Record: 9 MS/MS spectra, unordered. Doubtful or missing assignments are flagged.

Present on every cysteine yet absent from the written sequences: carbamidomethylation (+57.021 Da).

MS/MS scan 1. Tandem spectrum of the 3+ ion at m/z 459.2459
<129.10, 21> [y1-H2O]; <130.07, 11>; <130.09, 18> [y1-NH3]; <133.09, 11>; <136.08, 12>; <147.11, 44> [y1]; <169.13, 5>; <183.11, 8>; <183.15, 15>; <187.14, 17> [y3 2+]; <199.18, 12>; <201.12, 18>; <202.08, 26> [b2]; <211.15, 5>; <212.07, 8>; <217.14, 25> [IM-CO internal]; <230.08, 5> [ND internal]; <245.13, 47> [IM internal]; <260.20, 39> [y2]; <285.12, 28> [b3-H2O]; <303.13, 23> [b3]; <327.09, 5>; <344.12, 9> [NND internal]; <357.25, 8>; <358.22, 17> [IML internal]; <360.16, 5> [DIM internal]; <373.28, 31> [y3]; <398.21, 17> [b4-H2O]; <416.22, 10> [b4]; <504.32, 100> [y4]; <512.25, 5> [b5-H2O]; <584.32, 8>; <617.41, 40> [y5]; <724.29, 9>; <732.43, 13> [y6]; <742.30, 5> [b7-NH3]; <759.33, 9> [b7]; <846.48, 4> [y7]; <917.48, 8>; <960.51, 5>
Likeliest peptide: SNTLNNDIMLIK (prob. 99%)
Precursor mass error: -1.3 ppm; Backbone bonds with an ion: 10 of 11; Source protein: Serine protease 1 (PRSS1, P00760); Neutral mass: 1374.716 Da

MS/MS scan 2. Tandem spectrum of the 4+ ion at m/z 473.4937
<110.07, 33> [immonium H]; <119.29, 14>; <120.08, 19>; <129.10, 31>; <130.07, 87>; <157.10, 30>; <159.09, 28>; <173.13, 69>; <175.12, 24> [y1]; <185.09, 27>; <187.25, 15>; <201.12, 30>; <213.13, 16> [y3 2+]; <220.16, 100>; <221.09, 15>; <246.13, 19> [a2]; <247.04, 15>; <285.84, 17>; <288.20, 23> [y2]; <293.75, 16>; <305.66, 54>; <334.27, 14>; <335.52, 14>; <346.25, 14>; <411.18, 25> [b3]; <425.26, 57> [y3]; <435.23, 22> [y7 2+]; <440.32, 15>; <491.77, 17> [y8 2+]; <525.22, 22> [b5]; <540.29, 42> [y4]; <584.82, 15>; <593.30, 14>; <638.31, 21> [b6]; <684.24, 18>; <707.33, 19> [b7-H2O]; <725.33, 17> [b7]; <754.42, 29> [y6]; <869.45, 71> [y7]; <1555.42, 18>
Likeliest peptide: CLHGGLSPSIDTLDHIR (prob. 99%)
Precursor mass error: +2.1 ppm; Backbone bonds with an ion: 11 of 16; Neutral mass: 1889.946 Da

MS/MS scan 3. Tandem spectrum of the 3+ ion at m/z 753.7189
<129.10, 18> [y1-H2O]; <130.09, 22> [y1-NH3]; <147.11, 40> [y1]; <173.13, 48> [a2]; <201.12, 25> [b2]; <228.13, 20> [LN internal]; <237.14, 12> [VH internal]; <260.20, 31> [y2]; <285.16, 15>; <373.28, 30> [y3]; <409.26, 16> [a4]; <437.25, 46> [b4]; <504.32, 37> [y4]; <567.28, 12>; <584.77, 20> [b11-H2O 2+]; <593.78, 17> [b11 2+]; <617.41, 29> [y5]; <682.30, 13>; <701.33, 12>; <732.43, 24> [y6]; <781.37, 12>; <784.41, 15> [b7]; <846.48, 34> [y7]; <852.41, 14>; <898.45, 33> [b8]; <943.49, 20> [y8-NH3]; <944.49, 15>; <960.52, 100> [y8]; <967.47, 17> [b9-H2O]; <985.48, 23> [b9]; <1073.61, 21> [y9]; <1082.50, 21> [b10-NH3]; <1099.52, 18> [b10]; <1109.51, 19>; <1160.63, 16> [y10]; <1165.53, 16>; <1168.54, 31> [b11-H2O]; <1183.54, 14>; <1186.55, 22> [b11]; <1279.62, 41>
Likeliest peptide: SIVHPSYNSNSLNNDIMLIK (prob. 75%)
Neutral mass: 2258.135 Da

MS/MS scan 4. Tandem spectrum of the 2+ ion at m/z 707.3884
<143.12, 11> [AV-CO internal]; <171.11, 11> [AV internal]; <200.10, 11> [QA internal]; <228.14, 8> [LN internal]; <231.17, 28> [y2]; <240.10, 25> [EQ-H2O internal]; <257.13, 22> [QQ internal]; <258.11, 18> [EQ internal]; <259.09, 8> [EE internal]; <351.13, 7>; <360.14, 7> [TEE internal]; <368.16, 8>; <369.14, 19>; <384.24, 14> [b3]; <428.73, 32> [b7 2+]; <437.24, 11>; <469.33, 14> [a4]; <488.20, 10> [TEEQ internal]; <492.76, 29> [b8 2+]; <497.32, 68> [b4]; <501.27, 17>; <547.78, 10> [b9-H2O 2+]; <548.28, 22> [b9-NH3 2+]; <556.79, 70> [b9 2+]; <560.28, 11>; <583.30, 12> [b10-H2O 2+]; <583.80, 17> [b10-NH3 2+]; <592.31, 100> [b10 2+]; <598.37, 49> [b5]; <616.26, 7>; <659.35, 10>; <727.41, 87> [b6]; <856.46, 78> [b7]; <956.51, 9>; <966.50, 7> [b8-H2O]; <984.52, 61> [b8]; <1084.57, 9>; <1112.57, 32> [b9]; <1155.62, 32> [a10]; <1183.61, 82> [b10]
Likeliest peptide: RLNITEEQQAVL (prob. 99%)
Precursor mass error: -0.1 ppm; Backbone bonds with an ion: 8 of 11; Source protein: Echinoderm microtubule-associated protein-like 1 (Eml1, Q05BC3); Neutral mass: 1412.762 Da

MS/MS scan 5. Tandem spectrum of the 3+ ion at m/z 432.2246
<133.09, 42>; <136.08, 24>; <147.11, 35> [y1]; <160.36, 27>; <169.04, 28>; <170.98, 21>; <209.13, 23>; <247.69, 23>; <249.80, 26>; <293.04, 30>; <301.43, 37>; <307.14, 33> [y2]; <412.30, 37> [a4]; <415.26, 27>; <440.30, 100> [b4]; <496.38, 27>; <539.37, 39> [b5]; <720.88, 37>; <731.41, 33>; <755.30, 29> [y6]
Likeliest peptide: RVIAVADDFCK via the M+1 peak (prob. 65%)
Neutral mass: 1293.652 Da (M+1 peak)

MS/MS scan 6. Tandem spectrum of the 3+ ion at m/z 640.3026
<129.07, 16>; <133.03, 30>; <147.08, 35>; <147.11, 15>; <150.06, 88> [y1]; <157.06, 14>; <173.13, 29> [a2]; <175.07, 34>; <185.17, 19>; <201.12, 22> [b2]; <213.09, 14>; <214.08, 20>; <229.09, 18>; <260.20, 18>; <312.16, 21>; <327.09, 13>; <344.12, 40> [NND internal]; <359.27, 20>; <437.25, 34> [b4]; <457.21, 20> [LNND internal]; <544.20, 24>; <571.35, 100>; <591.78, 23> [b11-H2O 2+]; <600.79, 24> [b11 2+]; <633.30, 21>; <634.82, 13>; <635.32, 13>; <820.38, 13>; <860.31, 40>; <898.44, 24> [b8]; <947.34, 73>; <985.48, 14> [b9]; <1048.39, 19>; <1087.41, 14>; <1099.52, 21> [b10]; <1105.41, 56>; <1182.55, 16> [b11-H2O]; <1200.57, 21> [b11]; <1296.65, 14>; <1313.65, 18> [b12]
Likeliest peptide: SIVHPSYNSNTLNNDIM (prob. 99%)
Precursor mass error: -1.6 ppm; Backbone bonds with an ion: 8 of 16; Source protein: Serine protease 1 (PRSS1, P00760); Neutral mass: 1917.886 Da

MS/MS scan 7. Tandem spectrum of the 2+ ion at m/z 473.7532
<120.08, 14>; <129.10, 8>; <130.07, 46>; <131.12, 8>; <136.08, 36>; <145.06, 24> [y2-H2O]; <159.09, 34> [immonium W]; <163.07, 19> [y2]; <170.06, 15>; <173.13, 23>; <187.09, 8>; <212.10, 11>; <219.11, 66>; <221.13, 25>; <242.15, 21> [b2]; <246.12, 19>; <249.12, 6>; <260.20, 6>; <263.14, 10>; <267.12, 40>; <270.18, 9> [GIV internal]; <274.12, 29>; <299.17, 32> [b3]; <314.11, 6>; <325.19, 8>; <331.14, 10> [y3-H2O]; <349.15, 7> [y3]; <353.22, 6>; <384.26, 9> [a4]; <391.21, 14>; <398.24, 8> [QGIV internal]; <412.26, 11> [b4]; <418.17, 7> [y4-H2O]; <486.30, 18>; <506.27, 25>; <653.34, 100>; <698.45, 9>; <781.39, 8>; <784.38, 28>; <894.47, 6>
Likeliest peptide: LQGIVSWGS (prob. 85%); or LQGLVSWGS (prob. 5%); or IQGIVSWGS (prob. 5%)
The sequence fits with Ile and with Leu.
Precursor mass error: -0.1 ppm; Backbone bonds with an ion: 5 of 8; Neutral mass: 945.492 Da

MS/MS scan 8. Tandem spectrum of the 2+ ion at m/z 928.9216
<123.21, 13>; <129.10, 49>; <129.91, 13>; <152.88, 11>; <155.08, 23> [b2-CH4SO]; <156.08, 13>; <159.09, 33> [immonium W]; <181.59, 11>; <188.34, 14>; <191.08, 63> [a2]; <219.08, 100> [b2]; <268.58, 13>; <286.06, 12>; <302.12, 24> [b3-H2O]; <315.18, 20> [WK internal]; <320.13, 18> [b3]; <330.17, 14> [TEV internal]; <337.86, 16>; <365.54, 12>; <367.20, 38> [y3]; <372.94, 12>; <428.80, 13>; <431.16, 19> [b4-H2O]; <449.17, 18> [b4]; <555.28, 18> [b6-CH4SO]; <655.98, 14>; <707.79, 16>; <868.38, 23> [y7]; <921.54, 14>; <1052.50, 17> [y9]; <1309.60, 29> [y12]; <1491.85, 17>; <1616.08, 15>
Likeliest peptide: M[+15.9949]ATEVAADALGEEWKGY (prob. 90%)
Precursor mass error: -0.6 ppm; Backbone bonds with an ion: 7 of 16; Source protein: Small ribosomal subunit protein eS6 (Rps6, P62754); Neutral mass: 1855.829 Da

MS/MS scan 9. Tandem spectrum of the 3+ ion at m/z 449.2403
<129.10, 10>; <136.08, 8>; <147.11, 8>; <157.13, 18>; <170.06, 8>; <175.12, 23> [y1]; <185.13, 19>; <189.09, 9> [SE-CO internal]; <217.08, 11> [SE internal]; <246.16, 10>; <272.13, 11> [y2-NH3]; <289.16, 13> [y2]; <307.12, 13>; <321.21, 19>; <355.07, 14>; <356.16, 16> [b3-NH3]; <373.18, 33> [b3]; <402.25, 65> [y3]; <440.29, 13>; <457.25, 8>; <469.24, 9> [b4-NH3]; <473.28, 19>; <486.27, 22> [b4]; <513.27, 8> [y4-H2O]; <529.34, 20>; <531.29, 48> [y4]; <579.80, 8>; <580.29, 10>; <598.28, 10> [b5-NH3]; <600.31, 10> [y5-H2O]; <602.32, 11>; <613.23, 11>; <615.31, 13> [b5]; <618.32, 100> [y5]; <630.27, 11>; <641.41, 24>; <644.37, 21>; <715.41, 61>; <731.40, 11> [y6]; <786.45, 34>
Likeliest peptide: [+43.0058]-NSKIEISELNR (prob. 55%); or NSK[+43.0058]IEISELNR (prob. 35%)
Positional isomers that this scan does not fully resolve.
Source protein: Keratin, type II cytoskeletal 1 (KRT1, P04264); Neutral mass: 1344.699 Da

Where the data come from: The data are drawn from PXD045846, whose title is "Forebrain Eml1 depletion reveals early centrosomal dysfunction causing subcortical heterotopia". Sample origin: Mus musculus. The digest was prepared with trypsin. Spectra from Q Exactive, fragmentation method HCD.